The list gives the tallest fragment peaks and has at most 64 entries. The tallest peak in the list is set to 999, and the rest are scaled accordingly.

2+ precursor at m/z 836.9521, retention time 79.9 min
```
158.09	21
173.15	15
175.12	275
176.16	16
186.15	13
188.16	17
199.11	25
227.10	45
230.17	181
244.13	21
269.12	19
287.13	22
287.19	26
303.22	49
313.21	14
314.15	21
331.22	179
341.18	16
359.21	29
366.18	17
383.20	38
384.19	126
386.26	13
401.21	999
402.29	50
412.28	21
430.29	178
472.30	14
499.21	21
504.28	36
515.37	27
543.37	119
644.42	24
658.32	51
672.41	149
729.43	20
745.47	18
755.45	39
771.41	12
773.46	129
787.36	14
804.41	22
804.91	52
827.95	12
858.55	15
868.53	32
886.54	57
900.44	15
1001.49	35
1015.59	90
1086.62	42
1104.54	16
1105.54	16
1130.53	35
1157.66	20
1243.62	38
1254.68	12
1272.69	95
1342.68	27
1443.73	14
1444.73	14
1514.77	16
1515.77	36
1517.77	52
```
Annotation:
175.12 y1
401.21 y3
658.32 y6
787.36 y7
900.44 y8
1001.49 y9
1130.53 y10
1243.62 y11
1342.68 y12
331.22 b1
430.29 b2
543.37 b3
672.41 b4
773.46 b5
886.54 b6
1015.59 b7
1086.62 b8
1157.66 b9
1272.69 b10
158.09 y1-NH3
287.13 y2-NH3
383.20 y3-H2O
384.19 y3-NH3
499.21 y4-NH3
412.28 b2-H2O
755.45 b5-H2O
868.53 b6-H2O
1254.68 b10-H2O
303.22 a1
402.29 a2
515.37 a3
644.42 a4
745.47 a5
858.55 a6
827.95 precursor-H2O++
199.11 internal-PE-CO
227.10 internal-PE
230.17 tag ion
What it could be: {"(tmt)-TVIETLEAADPER": "very strong, 99%"}
PTMs: a TMT 6/10/11-plex tag on the N-terminus
Elemental formula: C69[13C]4H122N17[15N]O26
Protein match: Probable prefoldin subunit 2 (Pfdn2, Q9VTE5)
Residues: 45-57
Species: Drosophila melanogaster
Residues the ladder does not order: P11-E12

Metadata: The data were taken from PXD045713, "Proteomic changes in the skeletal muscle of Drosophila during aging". Biological source: Drosophila melanogaster. The sample: run type: fraction series; strain: w1118; material: thorax (skeletal muscle), male; mixed conditions: age 1 week and 8 weeks; fraction: 8. The protease used was trypsin. Instrument = Orbitrap Fusion; fragmentation = HCD.